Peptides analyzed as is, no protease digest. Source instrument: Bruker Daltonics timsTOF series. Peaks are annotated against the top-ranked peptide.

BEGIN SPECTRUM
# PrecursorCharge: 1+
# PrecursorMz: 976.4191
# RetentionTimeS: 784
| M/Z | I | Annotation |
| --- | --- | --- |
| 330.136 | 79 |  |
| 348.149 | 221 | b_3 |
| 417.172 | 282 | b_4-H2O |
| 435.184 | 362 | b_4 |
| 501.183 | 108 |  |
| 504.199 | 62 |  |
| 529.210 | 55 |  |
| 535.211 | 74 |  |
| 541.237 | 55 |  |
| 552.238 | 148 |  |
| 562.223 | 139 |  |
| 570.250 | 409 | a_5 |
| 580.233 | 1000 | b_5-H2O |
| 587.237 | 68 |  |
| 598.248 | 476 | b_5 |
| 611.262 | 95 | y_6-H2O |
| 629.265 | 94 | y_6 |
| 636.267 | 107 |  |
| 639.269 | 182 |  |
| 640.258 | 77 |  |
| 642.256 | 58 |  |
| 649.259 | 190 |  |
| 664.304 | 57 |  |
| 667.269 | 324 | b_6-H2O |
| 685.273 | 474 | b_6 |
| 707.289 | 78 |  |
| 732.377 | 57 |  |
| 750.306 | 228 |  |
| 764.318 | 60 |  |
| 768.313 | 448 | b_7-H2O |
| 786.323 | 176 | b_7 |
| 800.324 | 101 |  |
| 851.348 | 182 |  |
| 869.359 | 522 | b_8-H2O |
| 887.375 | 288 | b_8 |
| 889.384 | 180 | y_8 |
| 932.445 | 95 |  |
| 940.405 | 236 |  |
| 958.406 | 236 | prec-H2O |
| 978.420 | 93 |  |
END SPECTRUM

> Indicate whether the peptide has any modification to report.
The answer is no.

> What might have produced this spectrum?
1. SPYSYSTTA (99%)